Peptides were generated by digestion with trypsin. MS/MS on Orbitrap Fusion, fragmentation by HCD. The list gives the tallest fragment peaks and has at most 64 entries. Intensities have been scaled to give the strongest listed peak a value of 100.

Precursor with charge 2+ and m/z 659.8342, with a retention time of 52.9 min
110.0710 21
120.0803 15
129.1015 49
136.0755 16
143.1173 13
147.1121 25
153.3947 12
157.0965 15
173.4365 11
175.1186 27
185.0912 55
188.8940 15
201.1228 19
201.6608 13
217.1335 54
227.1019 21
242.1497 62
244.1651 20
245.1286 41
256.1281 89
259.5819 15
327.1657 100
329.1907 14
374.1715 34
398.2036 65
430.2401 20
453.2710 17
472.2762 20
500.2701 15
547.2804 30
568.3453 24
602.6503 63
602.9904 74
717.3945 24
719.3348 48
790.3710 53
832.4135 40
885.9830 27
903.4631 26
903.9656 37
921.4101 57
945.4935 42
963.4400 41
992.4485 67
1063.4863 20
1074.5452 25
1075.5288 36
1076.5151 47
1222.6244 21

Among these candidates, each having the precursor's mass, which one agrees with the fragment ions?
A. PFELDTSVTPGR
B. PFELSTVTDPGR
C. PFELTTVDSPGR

Which one? A, PFELDTSVTPGR. Matched b and y fragment ions: 10 for A, 7 for B and 8 for C.

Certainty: 99%
Matched peaks: 120.0803 = immonium F | 175.1186 = y1 | 217.1335 = a2 | 245.1286 = b2 | 256.1281 = internal TPG | 329.1907 = y3 | 374.1715 = b3 | 430.2401 = y4 | 717.3945 = y7 | 790.3710 = b7 | 832.4135 = y8 | 945.4935 = y9 | 1074.5452 = y10